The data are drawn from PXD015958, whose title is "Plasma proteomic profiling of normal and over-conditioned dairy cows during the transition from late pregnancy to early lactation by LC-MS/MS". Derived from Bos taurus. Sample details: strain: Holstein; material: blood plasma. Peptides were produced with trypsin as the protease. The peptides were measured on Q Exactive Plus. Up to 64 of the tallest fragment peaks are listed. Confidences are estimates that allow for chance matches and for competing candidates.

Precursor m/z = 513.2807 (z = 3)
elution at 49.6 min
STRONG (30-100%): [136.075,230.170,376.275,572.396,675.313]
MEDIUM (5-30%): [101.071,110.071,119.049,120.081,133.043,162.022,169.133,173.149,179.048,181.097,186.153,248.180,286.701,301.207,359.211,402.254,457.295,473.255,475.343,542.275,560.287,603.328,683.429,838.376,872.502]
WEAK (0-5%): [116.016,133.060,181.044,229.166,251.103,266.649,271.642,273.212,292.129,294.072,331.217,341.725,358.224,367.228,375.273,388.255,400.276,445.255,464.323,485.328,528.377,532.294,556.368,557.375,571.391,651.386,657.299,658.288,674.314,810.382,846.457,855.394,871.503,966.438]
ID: (tmt)-ENSDYQPVK(tmt)
Certainty: almost certain, 99%
Lower-ranked matches: -
Mods: a TMT 6/10/11-plex tag on the N-terminus and a TMT 6/10/11-plex tag on K9
Error: +0.8 ppm
Explained intensity: 69%
Bonds covered: 8 of 8
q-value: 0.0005
Source protein: Complement component 5 (C5, A0A0F6QMJ3)
Location: 1120-1128
Neutral mass: 1536.820 Da
Order not shown by the fragments: none
What each peak is:
136.08	Y immonium
675.31	b4
572.40	y3
230.17	cleaved tag
376.28	y1
475.34	y2
101.07	Q immonium
473.26	b2
359.21	b1
838.38	b5
560.29	b3
683.43	y4-NH3
286.70	y3(2+)
542.28	b3-H2O
810.38	a5
331.22	a1
532.29	a3
658.29	b4-NH3
445.26	a2
292.13	int. YQ
966.44	b6
657.30	b4-H2O